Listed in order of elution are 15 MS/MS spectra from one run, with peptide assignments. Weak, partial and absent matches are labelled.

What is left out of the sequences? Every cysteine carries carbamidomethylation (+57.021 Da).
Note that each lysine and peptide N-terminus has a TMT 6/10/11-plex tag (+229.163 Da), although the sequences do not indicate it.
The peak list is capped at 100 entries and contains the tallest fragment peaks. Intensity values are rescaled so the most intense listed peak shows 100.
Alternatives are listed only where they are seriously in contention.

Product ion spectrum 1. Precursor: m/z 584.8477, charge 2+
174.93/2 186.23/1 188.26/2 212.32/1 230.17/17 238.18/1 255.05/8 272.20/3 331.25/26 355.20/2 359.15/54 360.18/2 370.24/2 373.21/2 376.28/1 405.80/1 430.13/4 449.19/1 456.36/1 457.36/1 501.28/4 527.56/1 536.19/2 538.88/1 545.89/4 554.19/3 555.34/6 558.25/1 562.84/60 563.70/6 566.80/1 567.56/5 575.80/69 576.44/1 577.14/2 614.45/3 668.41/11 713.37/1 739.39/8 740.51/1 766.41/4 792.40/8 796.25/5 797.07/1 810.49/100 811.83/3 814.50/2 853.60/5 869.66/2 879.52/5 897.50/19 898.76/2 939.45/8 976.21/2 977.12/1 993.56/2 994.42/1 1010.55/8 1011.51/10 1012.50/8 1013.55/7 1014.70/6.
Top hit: EPVLAGTPR - almost certain, 99%
Calculated mass: 1167.6815 Da; Backbone bonds with an ion: 5 of 8
Interpreted peaks:
272.20 → y2 +PR
430.13 → y4 +GT
501.28 → y5 +A
614.45 → y6 +L
810.49 → y8 +PV
359.15 → b1 +E
555.34 → b3 +PV
668.41 → b4 +L
739.39 → b5 +A
897.50 → b7 +GT
255.05 → y2-NH3
792.40 → y8-H2O
879.52 → b7-H2O
331.25 → a1
575.80 → p-H2O++
360.18 → b1 iso1
740.51 → b5 iso1

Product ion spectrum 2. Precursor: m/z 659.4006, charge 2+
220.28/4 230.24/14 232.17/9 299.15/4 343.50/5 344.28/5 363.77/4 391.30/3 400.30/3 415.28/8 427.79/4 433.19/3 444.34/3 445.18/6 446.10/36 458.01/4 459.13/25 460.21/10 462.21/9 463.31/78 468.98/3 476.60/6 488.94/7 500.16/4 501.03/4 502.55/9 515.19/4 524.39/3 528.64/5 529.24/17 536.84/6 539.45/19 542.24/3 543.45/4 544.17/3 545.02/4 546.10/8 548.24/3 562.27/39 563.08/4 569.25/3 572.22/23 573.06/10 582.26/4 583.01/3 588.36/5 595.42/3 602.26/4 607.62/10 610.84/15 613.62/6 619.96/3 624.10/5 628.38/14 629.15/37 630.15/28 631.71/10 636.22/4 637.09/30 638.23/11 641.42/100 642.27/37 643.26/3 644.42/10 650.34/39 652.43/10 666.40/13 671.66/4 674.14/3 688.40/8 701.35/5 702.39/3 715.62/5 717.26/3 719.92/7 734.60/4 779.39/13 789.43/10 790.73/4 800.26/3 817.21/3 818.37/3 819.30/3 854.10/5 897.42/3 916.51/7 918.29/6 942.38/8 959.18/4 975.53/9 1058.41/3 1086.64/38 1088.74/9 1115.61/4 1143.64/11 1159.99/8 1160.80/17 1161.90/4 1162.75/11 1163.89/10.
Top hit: LGEHLYK - highly likely, 90%
Calculated mass: 1316.7858 Da; Backbone bonds with an ion: 5 of 6
Interpreted peaks:
539.45 → y2 +YK
652.43 → y3 +L
789.43 → y4 +H
975.53 → y6 +GE
400.30 → b2 +LG
529.24 → b3 +E
666.40 → b4 +H
779.39 → b5 +L
650.34 → p-H2O++

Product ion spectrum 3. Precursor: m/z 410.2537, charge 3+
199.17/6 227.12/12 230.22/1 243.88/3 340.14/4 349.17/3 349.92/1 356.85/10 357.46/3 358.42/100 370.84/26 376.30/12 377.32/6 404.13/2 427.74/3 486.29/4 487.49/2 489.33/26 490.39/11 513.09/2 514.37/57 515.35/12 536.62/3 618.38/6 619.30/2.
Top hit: QELDLLLR - about even, 40%; QELDLILR - about even, 40%
The I/L forms fit the peaks equally well.
Interpreted peaks (best match):
514.37 → y4
358.42 → b1 or b4++
515.35 → y4 iso1

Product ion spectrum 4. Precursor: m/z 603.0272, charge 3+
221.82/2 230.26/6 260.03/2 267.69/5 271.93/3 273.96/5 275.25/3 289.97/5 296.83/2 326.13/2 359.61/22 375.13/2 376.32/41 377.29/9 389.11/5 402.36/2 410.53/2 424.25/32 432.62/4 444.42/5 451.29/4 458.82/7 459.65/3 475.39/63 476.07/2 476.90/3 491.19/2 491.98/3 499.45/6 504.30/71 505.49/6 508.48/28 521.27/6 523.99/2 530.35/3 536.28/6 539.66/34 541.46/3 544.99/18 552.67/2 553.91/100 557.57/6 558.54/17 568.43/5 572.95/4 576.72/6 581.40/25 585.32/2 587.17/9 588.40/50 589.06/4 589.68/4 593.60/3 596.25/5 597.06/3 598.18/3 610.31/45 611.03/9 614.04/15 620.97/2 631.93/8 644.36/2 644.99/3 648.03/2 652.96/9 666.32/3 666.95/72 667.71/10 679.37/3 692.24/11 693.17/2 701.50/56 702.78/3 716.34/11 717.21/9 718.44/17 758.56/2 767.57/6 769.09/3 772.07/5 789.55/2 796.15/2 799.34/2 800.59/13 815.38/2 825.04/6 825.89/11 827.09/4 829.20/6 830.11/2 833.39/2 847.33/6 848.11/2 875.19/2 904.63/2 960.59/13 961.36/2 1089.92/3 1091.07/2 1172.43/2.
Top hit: TLHHECVILVK - almost certain, 99%
Calculated mass: 1806.0592 Da; Backbone bonds with an ion: 9 of 10
Interpreted peaks:
376.32 → y1 +K
475.39 → y2 +V
588.40 → y3 +L
701.50 → y4 +I
800.59 → y5 +V
960.59 → y6 +C
614.04 → y8++ +HE
444.42 → b2 +TL
581.40 → b3 +H
718.44 → b4 +H
359.61 → b4++
424.25 → b5++ +E
504.30 → b6++ +C
553.91 → b7++ +V
610.31 → b8++ +I
666.95 → b9++ +L
716.34 → b10++ +V
544.99 → b7-H2O++
377.29 → y1 iso1

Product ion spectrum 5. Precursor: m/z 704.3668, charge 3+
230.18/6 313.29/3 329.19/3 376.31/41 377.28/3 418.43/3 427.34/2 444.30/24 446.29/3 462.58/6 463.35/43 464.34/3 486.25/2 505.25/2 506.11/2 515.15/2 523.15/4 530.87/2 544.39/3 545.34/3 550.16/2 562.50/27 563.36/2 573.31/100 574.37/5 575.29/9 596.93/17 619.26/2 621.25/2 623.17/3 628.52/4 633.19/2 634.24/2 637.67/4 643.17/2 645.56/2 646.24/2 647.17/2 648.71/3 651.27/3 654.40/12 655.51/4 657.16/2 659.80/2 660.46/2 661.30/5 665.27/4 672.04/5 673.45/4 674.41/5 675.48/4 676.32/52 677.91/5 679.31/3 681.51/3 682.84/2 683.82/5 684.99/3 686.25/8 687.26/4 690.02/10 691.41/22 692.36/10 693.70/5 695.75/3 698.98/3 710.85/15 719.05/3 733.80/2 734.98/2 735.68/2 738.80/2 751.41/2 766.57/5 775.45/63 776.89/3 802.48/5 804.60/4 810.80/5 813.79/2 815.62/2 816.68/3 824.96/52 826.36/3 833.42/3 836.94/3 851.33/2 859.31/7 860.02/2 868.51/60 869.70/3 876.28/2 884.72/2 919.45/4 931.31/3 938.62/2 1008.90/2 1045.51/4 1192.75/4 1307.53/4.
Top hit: GQQMQENFDIEVSK - almost certain, 99%
Calculated mass: 2110.0770 Da; Backbone bonds with an ion: 8 of 13
Interpreted peaks:
376.31 → y1 +K
463.35 → y2 +S
562.50 → y3 +V
691.41 → y4 +E
804.60 → y5 +I
802.48 → b5
1045.51 → b7 +EN
1192.75 → b8 +F
596.93 → b8++
1307.53 → b9 +D
654.40 → b9++
710.85 → b10++ +I
775.45 → b11++ +E
824.96 → b12++ +V
868.51 → b13++ +S
446.29 → y2-NH3
544.39 → y3-H2O
673.45 → y4-H2O
377.28 → y1 iso1
464.34 → y2 iso1
563.36 → y3 iso1
692.36 → y4 iso1

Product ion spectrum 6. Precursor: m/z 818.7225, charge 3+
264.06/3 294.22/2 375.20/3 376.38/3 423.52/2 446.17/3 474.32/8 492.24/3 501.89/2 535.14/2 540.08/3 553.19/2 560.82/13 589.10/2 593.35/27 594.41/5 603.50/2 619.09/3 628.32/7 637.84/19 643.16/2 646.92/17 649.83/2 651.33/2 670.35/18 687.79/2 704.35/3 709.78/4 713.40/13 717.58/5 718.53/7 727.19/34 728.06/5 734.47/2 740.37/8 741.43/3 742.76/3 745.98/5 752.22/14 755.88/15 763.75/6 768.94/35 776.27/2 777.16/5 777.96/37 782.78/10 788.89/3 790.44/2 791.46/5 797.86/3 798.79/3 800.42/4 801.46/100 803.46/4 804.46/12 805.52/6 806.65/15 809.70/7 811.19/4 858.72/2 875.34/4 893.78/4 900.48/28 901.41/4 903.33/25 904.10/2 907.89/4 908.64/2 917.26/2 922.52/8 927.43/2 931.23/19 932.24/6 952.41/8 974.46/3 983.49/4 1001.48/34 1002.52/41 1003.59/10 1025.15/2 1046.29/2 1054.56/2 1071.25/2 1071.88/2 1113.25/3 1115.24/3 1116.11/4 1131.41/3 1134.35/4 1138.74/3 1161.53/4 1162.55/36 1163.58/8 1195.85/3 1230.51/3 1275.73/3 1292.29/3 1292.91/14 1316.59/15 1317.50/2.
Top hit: TFDFYVCPGHTVPTGCGGPR - almost certain, 99%
Calculated mass: 2453.1459 Da; Backbone bonds with an ion: 10 of 19
Interpreted peaks:
704.35 → y7
801.46 → y8 +P
900.48 → y9 +V
1001.48 → y10 +T
646.92 → y13++ +PGH
931.23 → y17++
593.35 → b3 +TFD
740.37 → b4 +F
903.33 → b5 +Y
1002.52 → b6 +V
1162.55 → b7 +C
1316.59 → b9 +PG
777.96 → b11++ +HT
560.82 → y11-H2O++
637.84 → y13-H2O++
768.94 → b11-H2O++
727.19 → y14++ or b10++
594.41 → b3 iso1
741.43 → b4 iso1
901.41 → y9 iso1
1003.59 → b6 iso1
1163.58 → b7 iso1
1317.50 → b9 iso1

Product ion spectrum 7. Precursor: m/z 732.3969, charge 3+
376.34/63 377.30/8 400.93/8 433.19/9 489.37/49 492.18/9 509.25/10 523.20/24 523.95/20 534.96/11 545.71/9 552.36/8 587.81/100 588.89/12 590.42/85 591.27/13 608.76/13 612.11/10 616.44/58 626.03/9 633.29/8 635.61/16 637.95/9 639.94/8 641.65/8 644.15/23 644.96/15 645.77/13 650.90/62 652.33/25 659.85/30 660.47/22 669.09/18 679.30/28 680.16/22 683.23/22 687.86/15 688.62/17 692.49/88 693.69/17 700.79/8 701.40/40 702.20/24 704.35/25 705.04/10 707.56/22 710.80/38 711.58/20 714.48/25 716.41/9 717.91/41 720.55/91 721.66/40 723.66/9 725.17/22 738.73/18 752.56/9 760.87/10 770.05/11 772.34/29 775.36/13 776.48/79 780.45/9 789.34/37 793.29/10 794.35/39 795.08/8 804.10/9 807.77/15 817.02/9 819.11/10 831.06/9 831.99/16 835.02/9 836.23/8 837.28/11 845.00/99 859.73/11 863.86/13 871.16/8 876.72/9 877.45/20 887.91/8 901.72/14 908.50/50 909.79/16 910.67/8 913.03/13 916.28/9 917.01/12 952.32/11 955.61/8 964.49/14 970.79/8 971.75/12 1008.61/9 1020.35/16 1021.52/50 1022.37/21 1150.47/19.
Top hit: LYSSIDHEGSTWTIK - almost certain, 99%
Calculated mass: 2194.1676 Da; Backbone bonds with an ion: 8 of 14
Interpreted peaks:
376.34 → y1 +K
489.37 → y2 +I
590.42 → y3 +T
776.48 → y4 +W
877.45 → y5 +T
964.49 → y6 +S
1021.52 → y7 +G
908.50 → b6
587.81 → b8++ +HE
616.44 → b9++ +G
659.85 → b10++ +S
710.80 → b11++ +T
650.90 → b10-H2O++
794.35 → b12-H2O++
701.40 → b11-H2O++ or y10++
377.30 → y1 iso1
591.27 → y3 iso1
1022.37 → y7 iso1

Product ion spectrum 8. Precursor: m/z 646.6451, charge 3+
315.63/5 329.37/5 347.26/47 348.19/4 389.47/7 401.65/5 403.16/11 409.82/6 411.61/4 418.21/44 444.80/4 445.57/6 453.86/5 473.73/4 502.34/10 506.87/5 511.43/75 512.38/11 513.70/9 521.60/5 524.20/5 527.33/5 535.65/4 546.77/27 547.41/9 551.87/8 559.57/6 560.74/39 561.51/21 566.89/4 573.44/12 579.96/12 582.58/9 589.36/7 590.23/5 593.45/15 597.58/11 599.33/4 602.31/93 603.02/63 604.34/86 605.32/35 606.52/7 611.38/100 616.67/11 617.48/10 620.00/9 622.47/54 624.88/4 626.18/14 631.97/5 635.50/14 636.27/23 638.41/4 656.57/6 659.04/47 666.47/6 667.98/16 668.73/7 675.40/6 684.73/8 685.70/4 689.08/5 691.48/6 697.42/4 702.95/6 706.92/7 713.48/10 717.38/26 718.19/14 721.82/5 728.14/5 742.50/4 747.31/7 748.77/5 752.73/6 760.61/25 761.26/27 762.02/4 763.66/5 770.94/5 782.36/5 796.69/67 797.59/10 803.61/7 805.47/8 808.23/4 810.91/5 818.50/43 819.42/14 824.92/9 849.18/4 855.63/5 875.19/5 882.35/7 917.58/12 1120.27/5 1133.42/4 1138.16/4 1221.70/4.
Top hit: HCMFTDVTLWAGDR - almost certain, 99%
Calculated mass: 1936.9127 Da; Backbone bonds with an ion: 9 of 13
Interpreted peaks:
347.26 → y3 +GDR
418.21 → y4 +A
604.34 → y5 +W
717.38 → y6 +L
818.50 → y7 +T
409.82 → y7++
917.58 → y8 +V
527.33 → b2 +HC
805.47 → b4 +MF
403.16 → b4++
511.43 → b6++ +TD
560.74 → b7++ +V
1221.70 → b8 +T
611.38 → b8++
667.98 → b9++ +L
761.26 → b10++ +W
796.69 → b11++ +A
824.92 → b12++ +G
551.87 → b7-H2O++
602.31 → b8-H2O++
659.04 → b9-H2O++
605.32 → y5 iso1
718.19 → y6 iso1
819.42 → y7 iso1

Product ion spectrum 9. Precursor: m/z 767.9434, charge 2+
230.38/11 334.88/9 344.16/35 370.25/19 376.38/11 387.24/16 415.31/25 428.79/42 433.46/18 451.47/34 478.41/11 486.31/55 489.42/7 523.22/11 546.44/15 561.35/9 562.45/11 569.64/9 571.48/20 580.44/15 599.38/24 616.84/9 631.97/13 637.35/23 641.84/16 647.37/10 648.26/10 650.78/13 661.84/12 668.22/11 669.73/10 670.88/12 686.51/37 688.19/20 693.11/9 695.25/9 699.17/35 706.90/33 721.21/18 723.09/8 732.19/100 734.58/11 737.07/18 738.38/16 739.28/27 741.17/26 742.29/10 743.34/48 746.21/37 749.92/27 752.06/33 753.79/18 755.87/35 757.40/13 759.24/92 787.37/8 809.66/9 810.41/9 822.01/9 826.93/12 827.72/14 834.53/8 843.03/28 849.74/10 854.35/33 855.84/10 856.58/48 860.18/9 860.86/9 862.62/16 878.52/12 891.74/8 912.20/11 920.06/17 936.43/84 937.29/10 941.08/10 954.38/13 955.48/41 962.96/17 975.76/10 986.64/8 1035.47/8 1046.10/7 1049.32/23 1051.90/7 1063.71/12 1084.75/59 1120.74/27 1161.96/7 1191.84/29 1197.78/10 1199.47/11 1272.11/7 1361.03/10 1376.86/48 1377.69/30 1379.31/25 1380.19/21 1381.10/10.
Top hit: NAALSAVVEIYR - almost certain, 99%
Calculated mass: 1533.8718 Da; Backbone bonds with an ion: 11 of 11
Interpreted peaks:
451.47 → y3 +IYR
580.44 → y4 +E
849.74 → y7 +AVV
936.43 → y8 +S
1120.74 → y10 +AL
1191.84 → y11 +A
344.16 → b1 +N
415.31 → b2 +A
486.31 → b3 +A
599.38 → b4 +L
686.51 → b5 +S
757.40 → b6 +A
856.58 → b7 +V
955.48 → b8 +V
1084.75 → b9 +E
1197.78 → b10 +I
1361.03 → b11 +Y
387.24 → a2
571.48 → a4
759.24 → p-H2O++
937.29 → y8 iso1

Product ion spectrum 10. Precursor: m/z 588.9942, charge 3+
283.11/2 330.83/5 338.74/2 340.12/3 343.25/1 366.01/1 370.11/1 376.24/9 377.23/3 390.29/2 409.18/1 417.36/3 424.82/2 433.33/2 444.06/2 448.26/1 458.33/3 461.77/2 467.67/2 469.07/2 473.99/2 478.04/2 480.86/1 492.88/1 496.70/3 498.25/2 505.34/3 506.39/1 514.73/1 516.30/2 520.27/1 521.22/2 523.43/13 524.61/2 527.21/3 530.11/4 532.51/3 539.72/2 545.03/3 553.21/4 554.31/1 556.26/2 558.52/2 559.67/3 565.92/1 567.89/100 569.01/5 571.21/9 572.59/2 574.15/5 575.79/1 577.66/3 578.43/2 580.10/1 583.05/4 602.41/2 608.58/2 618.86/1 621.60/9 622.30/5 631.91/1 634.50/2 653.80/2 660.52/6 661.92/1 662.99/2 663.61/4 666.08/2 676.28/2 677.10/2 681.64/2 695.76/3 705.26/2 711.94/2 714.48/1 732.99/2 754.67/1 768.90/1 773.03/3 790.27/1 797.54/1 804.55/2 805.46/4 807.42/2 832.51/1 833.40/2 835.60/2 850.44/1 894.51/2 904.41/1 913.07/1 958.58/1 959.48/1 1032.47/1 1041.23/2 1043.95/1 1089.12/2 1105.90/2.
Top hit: LWM[Oxidation]GPQFHFK - almost certain, 99%
Calculated mass: 1763.9587 Da; Backbone bonds with an ion: 3 of 9
Interpreted peaks:
376.24 → y1 +K
523.43 → y2 +F
660.52 → y3 +H
621.60 → b8++
377.23 → y1 iso1
524.61 → y2 iso1

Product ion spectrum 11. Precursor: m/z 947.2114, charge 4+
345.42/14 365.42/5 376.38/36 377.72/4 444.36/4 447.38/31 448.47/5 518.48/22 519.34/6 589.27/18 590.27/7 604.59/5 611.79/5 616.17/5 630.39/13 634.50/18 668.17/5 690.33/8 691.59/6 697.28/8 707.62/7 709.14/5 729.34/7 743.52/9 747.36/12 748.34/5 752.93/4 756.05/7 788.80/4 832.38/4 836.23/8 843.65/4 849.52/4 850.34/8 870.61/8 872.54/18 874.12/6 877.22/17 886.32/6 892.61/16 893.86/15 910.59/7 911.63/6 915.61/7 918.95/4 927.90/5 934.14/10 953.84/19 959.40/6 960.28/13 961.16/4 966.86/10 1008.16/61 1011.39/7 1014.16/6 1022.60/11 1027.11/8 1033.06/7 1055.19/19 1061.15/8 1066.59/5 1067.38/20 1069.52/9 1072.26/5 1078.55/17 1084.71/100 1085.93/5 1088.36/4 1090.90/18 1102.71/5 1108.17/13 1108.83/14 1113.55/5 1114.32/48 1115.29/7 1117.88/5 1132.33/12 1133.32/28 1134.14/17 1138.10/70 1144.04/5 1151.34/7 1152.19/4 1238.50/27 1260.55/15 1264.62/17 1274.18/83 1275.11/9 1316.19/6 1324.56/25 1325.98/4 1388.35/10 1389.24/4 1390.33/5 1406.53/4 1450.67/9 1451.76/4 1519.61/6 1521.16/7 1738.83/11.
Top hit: LDGSMETTSEIVDSASHDCPLATQTYGTAAAK - highly likely, 90%
Calculated mass: 3784.8177 Da; Backbone bonds with an ion: 10 of 31
Interpreted peaks:
376.38 → y1 +K
447.38 → y2 +A
518.48 → y3 +A
589.27 → y4 +A
747.36 → y6 +GT
910.59 → y7 +Y
1133.32 → b19++
1238.50 → b21++ +PL
1324.56 → b23++ +AT
1388.35 → b24++ +Q
892.61 → y7-H2O
1264.62 → b22-H2O++
448.47 → y2 iso1
519.34 → y3 iso1
590.27 → y4 iso1
748.34 → y6 iso1

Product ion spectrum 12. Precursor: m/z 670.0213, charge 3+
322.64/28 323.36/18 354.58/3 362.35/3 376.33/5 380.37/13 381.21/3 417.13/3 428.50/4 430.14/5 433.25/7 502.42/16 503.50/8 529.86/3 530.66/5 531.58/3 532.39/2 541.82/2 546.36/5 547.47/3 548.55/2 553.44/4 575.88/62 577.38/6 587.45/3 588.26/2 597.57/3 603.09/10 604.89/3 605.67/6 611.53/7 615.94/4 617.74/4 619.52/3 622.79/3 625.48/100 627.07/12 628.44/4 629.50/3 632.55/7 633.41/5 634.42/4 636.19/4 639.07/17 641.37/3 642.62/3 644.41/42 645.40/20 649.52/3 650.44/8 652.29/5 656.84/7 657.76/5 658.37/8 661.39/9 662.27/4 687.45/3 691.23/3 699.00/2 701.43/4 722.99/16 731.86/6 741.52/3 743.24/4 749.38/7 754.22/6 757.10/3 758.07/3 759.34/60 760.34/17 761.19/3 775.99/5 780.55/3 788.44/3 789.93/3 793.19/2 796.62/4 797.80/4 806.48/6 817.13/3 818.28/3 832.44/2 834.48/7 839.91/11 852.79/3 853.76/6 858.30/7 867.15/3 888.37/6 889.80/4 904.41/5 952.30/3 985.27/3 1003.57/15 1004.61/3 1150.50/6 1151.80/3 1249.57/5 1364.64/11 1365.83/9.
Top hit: AMVEVEDFVDPNGK - almost certain, 99%
Calculated mass: 2007.0389 Da; Backbone bonds with an ion: 6 of 13
Interpreted peaks:
376.33 → y1 +K
433.25 → y2 +G
644.41 → y4 +PN
322.64 → y4++
888.37 → b6
1003.57 → b7 +D
502.42 → b7++
1150.50 → b8 +F
575.88 → b8++
1364.64 → b10 +VD
380.37 → y5++ or b5++
625.48 → y9++ or b9++
759.34 → y5 or b5
645.40 → y4 iso1
1004.61 → b7 iso1
1365.83 → b10 iso1

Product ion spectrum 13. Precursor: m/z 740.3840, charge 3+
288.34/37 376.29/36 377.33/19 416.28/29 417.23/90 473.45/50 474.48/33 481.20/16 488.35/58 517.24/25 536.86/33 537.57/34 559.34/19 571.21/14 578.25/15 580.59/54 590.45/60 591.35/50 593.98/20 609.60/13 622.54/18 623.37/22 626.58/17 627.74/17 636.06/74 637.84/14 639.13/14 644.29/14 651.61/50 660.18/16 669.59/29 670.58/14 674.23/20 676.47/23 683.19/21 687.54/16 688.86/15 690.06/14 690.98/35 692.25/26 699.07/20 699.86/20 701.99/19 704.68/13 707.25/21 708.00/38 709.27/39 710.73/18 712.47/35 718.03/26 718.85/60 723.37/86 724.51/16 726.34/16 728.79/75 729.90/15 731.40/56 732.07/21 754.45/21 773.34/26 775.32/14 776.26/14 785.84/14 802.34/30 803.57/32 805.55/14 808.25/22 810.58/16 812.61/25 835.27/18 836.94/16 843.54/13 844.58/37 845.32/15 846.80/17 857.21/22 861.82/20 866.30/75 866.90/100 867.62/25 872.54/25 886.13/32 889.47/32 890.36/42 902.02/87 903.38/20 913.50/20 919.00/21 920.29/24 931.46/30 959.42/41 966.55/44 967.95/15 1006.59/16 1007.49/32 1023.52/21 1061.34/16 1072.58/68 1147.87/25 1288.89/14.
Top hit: SVPAFIDISEEDQAAELR - almost certain, 99%
Calculated mass: 2218.1320 Da; Backbone bonds with an ion: 13 of 17
Interpreted peaks:
288.34 → y2 +LR
417.23 → y3 +E
488.35 → y4 +A
559.34 → y5 +A
687.54 → y6 +Q
802.34 → y7 +D
931.46 → y8 +E
416.28 → b2 +SV
731.40 → b5 +PAF
844.58 → b6 +I
959.42 → b7 +D
1072.58 → b8 +I
580.59 → b9++ +S
709.27 → b11++ +EE
866.90 → b14++ +DQA
902.02 → b15++ +A
966.55 → b16++ +E
636.06 → b10-H2O++

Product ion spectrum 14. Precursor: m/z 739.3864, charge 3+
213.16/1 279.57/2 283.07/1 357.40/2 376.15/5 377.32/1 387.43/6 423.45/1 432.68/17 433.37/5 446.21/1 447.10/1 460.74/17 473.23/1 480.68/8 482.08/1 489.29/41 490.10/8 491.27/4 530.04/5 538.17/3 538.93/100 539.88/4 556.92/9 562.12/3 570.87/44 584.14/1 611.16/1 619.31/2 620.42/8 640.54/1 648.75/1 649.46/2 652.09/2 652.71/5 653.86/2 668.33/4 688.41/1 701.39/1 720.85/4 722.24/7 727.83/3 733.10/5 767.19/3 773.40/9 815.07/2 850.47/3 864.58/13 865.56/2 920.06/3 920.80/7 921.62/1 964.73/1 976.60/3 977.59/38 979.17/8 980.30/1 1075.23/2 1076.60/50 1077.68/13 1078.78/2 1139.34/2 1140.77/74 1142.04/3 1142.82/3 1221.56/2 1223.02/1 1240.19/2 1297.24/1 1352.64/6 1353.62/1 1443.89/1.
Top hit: FGGPANFGYPDPDYLK - almost certain, 99%
Calculated mass: 2215.1356 Da; Backbone bonds with an ion: 6 of 15
Interpreted peaks:
376.15 → y1 +K
432.68 → y5++
1076.60 → y7 +PD
538.93 → y7++
620.42 → y8++ +Y
722.24 → y10++ +FG
773.40 → b6
460.74 → b7++ +F
977.59 → b8 +G
1140.77 → b9 +Y
570.87 → b9++
1352.64 → b11 +PD
489.29 → y2 or b8++
864.58 → y5 or b14++
1077.68 → y7 iso1
1353.62 → b11 iso1

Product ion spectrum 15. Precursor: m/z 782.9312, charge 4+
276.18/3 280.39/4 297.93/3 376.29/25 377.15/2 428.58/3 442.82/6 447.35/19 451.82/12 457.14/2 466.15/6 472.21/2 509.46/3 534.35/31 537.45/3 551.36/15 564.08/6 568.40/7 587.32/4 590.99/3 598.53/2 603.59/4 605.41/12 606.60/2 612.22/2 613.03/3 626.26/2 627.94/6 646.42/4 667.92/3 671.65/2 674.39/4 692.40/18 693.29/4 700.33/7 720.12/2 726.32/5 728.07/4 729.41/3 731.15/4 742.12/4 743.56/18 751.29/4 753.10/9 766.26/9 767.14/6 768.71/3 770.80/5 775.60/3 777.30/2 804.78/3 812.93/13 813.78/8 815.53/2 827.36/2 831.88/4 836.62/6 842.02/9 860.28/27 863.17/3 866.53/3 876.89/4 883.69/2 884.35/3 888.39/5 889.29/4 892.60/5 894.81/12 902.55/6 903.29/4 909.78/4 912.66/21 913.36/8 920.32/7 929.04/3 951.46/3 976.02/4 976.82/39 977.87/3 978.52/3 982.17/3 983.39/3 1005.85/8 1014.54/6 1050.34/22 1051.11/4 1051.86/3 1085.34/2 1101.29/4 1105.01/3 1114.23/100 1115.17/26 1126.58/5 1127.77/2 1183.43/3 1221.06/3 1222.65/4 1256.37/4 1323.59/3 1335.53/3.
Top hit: EILTSTNIPPDHQYIFQPISASAK - almost certain, 99%
Calculated mass: 3127.6959 Da; Backbone bonds with an ion: 11 of 23
Interpreted peaks:
376.29 → y1 +K
447.35 → y2 +A
534.35 → y3 +S
605.41 → y4 +A
692.40 → y5 +S
902.55 → y7 +PI
451.82 → y7++
860.28 → y13++
1014.54 → y16++ +PPD
472.21 → b2 +EI
551.36 → b8++
976.82 → b15++
1050.34 → b16++ +F
1114.23 → b17++ +Q
674.39 → y5-H2O
377.15 → y1 iso1
606.60 → y4 iso1
693.29 → y5 iso1

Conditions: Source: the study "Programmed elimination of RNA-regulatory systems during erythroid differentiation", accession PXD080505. Species in the dataset: Homo sapiens and Mus musculus. The sample: material: sorted blood reticulocytes; method: TMT multiplexed, SPS-MS3 with FAIMS; fraction: BPRP fraction 11. Protease: trypsin. The spectra were recorded with CID fragmentation. Fragments were measured at unit resolution, so match them within 0.5 m/z.